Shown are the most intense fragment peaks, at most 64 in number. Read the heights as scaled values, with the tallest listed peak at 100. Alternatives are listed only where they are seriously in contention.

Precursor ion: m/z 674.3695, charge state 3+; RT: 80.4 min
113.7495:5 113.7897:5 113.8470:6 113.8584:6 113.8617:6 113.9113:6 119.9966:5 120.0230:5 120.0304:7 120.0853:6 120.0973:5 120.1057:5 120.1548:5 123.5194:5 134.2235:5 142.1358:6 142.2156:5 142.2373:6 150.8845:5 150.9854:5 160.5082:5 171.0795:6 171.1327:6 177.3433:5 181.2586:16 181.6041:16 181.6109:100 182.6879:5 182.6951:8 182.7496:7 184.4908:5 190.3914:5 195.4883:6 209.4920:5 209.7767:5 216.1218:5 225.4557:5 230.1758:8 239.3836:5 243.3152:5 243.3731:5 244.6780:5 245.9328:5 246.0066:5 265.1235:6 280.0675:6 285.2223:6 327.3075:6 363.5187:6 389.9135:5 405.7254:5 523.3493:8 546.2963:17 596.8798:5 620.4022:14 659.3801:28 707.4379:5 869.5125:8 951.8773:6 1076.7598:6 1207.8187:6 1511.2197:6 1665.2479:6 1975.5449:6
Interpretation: (+229.16)-NAMLPLENSDSPFK(+229.16)
Est. probability: 90%
Modifications: a TMT 6/10/11-plex tag on the N-terminus and a TMT 6/10/11-plex tag on K14; Mass error: +8.0 ppm; Explained intensity: 15%; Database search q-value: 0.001; Protein match: Sensor protein EvgS (evgS, P30855); Residues: 616-629; Taxon: Escherichia coli; Stretches of unproven order: N1-M3, P5-L6, E7-D10, F13-K14
Annotation:
y2 523.3493
b3 546.2963
y3 620.4022
b4 659.3801
y4 707.4379
b6 869.5125

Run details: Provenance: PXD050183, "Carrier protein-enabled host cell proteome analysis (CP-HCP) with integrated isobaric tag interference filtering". The biological material was derived from Escherichia coli. Sample conditions: strain: DH5-alpha; material: cell lysate digest; medium: LB broth. Proteolysis: trypsin. Peptides were fragmented with HCD and the spectra were recorded on Orbitrap Fusion.